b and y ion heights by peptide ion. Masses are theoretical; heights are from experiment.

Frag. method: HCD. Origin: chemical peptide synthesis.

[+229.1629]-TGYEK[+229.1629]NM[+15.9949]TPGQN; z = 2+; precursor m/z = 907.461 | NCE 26
MZ: 331.22; RelativeIntensity: 600; label: b1
MZ: 415.19; RelativeIntensity: 5097; label: y4
MZ: 516.24; RelativeIntensity: 900; label: y5
MZ: 551.30; RelativeIntensity: 400; label: b3
MZ: 649.84; RelativeIntensity: 1000; label: b7++
MZ: 680.35; RelativeIntensity: 1200; label: b4
MZ: 700.37; RelativeIntensity: 5497; label: b8++
MZ: 777.41; RelativeIntensity: 1100; label: b10++
MZ: 841.43; RelativeIntensity: 9999; label: b11++
MZ: 1037.60; RelativeIntensity: 700; label: b5
MZ: 1134.58; RelativeIntensity: 800; label: y8
MZ: 1151.65; RelativeIntensity: 1000; label: b6
MZ: 1263.62; RelativeIntensity: 600; label: y9
MZ: 1298.68; RelativeIntensity: 700; label: b7
MZ: 1399.73; RelativeIntensity: 5400; label: b8
MZ: 1483.70; RelativeIntensity: 700; label: y11

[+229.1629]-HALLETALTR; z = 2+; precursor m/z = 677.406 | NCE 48
MZ: 175.12; RelativeIntensity: 9901; label: y1
MZ: 367.23; RelativeIntensity: 9501; label: b1
MZ: 389.25; RelativeIntensity: 1000; label: y3
MZ: 397.24; RelativeIntensity: 800; label: b5++
MZ: 438.27; RelativeIntensity: 9999; label: b2
MZ: 460.29; RelativeIntensity: 1500; label: y4
MZ: 483.28; RelativeIntensity: 300; label: b7++
MZ: 551.35; RelativeIntensity: 9398; label: b3
MZ: 561.34; RelativeIntensity: 3300; label: y5
MZ: 664.43; RelativeIntensity: 2900; label: b4
MZ: 690.38; RelativeIntensity: 700; label: y6
MZ: 793.48; RelativeIntensity: 2199; label: b5
MZ: 803.46; RelativeIntensity: 600; label: y7
MZ: 894.52; RelativeIntensity: 600; label: b6
MZ: 916.55; RelativeIntensity: 1100; label: y8
MZ: 987.58; RelativeIntensity: 1500; label: y9

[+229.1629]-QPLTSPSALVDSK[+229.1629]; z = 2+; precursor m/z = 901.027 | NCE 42
MZ: 358.23; RelativeIntensity: 9999; label: b1
MZ: 376.28; RelativeIntensity: 1899; label: y1
MZ: 455.28; RelativeIntensity: 1400; label: b2
MZ: 463.31; RelativeIntensity: 7299; label: y2
MZ: 568.37; RelativeIntensity: 1600; label: b3
MZ: 578.33; RelativeIntensity: 2400; label: y3
MZ: 669.41; RelativeIntensity: 1300; label: b4
MZ: 677.40; RelativeIntensity: 1500; label: y4
MZ: 756.45; RelativeIntensity: 700; label: b5
MZ: 790.49; RelativeIntensity: 900; label: y5
MZ: 861.52; RelativeIntensity: 600; label: y6
MZ: 940.53; RelativeIntensity: 200; label: b7
MZ: 948.56; RelativeIntensity: 300; label: y7
MZ: 1011.57; RelativeIntensity: 300; label: b8
MZ: 1045.61; RelativeIntensity: 1400; label: y8
MZ: 1124.65; RelativeIntensity: 100; label: b9
MZ: 1132.64; RelativeIntensity: 400; label: y9
MZ: 1233.69; RelativeIntensity: 300; label: y10
MZ: 1443.83; RelativeIntensity: 300; label: y12

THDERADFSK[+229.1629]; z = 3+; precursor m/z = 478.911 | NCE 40
MZ: 239.11; RelativeIntensity: 5400; label: b2
MZ: 354.14; RelativeIntensity: 800; label: b3
MZ: 376.28; RelativeIntensity: 7001; label: y1
MZ: 413.18; RelativeIntensity: 700; label: b7++
MZ: 463.31; RelativeIntensity: 8197; label: y2
MZ: 476.77; RelativeIntensity: 2099; label: y6++
MZ: 483.18; RelativeIntensity: 500; label: b4
MZ: 541.30; RelativeIntensity: 9599; label: y7++
MZ: 598.81; RelativeIntensity: 9999; label: y8++
MZ: 610.38; RelativeIntensity: 6498; label: y3
MZ: 667.34; RelativeIntensity: 600; label: y9++
MZ: 725.40; RelativeIntensity: 2300; label: y4
MZ: 796.44; RelativeIntensity: 2500; label: y5
MZ: 825.35; RelativeIntensity: 900; label: b7

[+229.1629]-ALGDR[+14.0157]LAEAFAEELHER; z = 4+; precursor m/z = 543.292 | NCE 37
MZ: 175.12; RelativeIntensity: 1999; label: y1
MZ: 221.11; RelativeIntensity: 2500; label: y3++
MZ: 277.66; RelativeIntensity: 1200; label: y4++
MZ: 301.21; RelativeIntensity: 300; label: b1
MZ: 304.16; RelativeIntensity: 1999; label: y2
MZ: 342.18; RelativeIntensity: 400; label: y5++
MZ: 378.73; RelativeIntensity: 400; label: b5++
MZ: 406.70; RelativeIntensity: 400; label: y6++
MZ: 414.29; RelativeIntensity: 200; label: b2
MZ: 435.27; RelativeIntensity: 300; label: b6++
MZ: 441.22; RelativeIntensity: 5297; label: y3
MZ: 442.22; RelativeIntensity: 1500; label: y7++
MZ: 470.79; RelativeIntensity: 900; label: b7++
MZ: 515.75; RelativeIntensity: 200; label: y8++
MZ: 535.31; RelativeIntensity: 6401; label: b8++
MZ: 554.30; RelativeIntensity: 3501; label: y4
MZ: 570.83; RelativeIntensity: 9999; label: b9++
MZ: 586.34; RelativeIntensity: 700; label: b4
MZ: 644.37; RelativeIntensity: 7299; label: b10++
MZ: 679.89; RelativeIntensity: 4299; label: b11++
MZ: 683.35; RelativeIntensity: 2700; label: y5
MZ: 744.41; RelativeIntensity: 3401; label: b12++
MZ: 808.93; RelativeIntensity: 2099; label: b13++
MZ: 812.39; RelativeIntensity: 1800; label: y6
MZ: 883.43; RelativeIntensity: 1200; label: y7
MZ: 1030.50; RelativeIntensity: 100; label: y8
MZ: 1140.66; RelativeIntensity: 100; label: b9

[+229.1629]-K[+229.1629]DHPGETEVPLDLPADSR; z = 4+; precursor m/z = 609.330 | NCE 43
MZ: 175.12; RelativeIntensity: 3100; label: y1
MZ: 262.15; RelativeIntensity: 9999; label: y2
MZ: 273.14; RelativeIntensity: 1100; label: y5++
MZ: 280.51; RelativeIntensity: 100; label: b3+++
MZ: 294.22; RelativeIntensity: 200; label: b1++
MZ: 331.87; RelativeIntensity: 400; label: b5+++
MZ: 351.73; RelativeIntensity: 6201; label: b2++
MZ: 374.88; RelativeIntensity: 700; label: b6+++
MZ: 377.18; RelativeIntensity: 700; label: y3
MZ: 408.56; RelativeIntensity: 400; label: b7+++
MZ: 420.26; RelativeIntensity: 5698; label: b3++
MZ: 448.22; RelativeIntensity: 1000; label: y4
MZ: 451.58; RelativeIntensity: 400; label: b8+++
MZ: 468.79; RelativeIntensity: 500; label: b4++
MZ: 497.30; RelativeIntensity: 1100; label: b5++
MZ: 545.27; RelativeIntensity: 5097; label: y5
MZ: 561.82; RelativeIntensity: 3501; label: b6++
MZ: 587.43; RelativeIntensity: 500; label: b1
MZ: 612.34; RelativeIntensity: 1500; label: b7++
MZ: 658.35; RelativeIntensity: 2900; label: y6
MZ: 676.86; RelativeIntensity: 5097; label: b8++
MZ: 702.46; RelativeIntensity: 2900; label: b2
MZ: 726.40; RelativeIntensity: 1000; label: b9++
MZ: 773.38; RelativeIntensity: 1800; label: y7
MZ: 839.51; RelativeIntensity: 1500; label: b3
MZ: 886.46; RelativeIntensity: 600; label: y8
MZ: 983.52; RelativeIntensity: 900; label: y9

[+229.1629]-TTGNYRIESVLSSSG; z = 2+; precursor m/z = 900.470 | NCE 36
MZ: 163.07; RelativeIntensity: 3999; label: y2
MZ: 250.10; RelativeIntensity: 1800; label: y3
MZ: 331.22; RelativeIntensity: 5600; label: b1
MZ: 337.14; RelativeIntensity: 900; label: y4
MZ: 432.27; RelativeIntensity: 2400; label: b2
MZ: 489.29; RelativeIntensity: 1100; label: b3
MZ: 582.81; RelativeIntensity: 7201; label: b8++
MZ: 603.33; RelativeIntensity: 4899; label: b4
MZ: 626.33; RelativeIntensity: 6601; label: b9++
MZ: 675.86; RelativeIntensity: 9999; label: b10++
MZ: 732.41; RelativeIntensity: 9701; label: b11++
MZ: 766.39; RelativeIntensity: 4499; label: b5
MZ: 775.92; RelativeIntensity: 7201; label: b12++
MZ: 819.44; RelativeIntensity: 4399; label: b13++
MZ: 862.95; RelativeIntensity: 2500; label: b14++
MZ: 878.45; RelativeIntensity: 2800; label: y9
MZ: 1164.62; RelativeIntensity: 1000; label: b8
MZ: 1197.61; RelativeIntensity: 900; label: y11
MZ: 1251.65; RelativeIntensity: 1100; label: b9
MZ: 1350.72; RelativeIntensity: 1800; label: b10
MZ: 1368.68; RelativeIntensity: 1400; label: y13
MZ: 1463.81; RelativeIntensity: 1200; label: b11
MZ: 1469.72; RelativeIntensity: 3200; label: y14

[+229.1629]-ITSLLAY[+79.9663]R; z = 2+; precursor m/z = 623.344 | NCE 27
MZ: 175.12; RelativeIntensity: 5600; label: y1
MZ: 343.25; RelativeIntensity: 9999; label: b1
MZ: 418.15; RelativeIntensity: 1300; label: y2
MZ: 444.30; RelativeIntensity: 2700; label: b2
MZ: 489.19; RelativeIntensity: 2099; label: y3
MZ: 531.33; RelativeIntensity: 1899; label: b3
MZ: 602.27; RelativeIntensity: 3300; label: y4
MZ: 644.42; RelativeIntensity: 3601; label: b4
MZ: 715.35; RelativeIntensity: 1300; label: y5
MZ: 757.50; RelativeIntensity: 3798; label: b5
MZ: 802.39; RelativeIntensity: 1700; label: y6
MZ: 828.54; RelativeIntensity: 2300; label: b6
MZ: 903.43; RelativeIntensity: 6000; label: y7
MZ: 1071.57; RelativeIntensity: 2400; label: b7

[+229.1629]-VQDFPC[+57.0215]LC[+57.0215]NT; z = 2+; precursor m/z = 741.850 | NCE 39
MZ: 120.07; RelativeIntensity: 200; label: y1
MZ: 234.11; RelativeIntensity: 600; label: y2
MZ: 329.24; RelativeIntensity: 1400; label: b1
MZ: 394.14; RelativeIntensity: 500; label: y3
MZ: 457.30; RelativeIntensity: 1200; label: b2
MZ: 572.32; RelativeIntensity: 9999; label: b3
MZ: 719.39; RelativeIntensity: 7797; label: b4
MZ: 764.31; RelativeIntensity: 100; label: y6
MZ: 816.45; RelativeIntensity: 400; label: b5
MZ: 976.48; RelativeIntensity: 2800; label: b6
MZ: 1089.56; RelativeIntensity: 700; label: b7
MZ: 1249.59; RelativeIntensity: 100; label: b8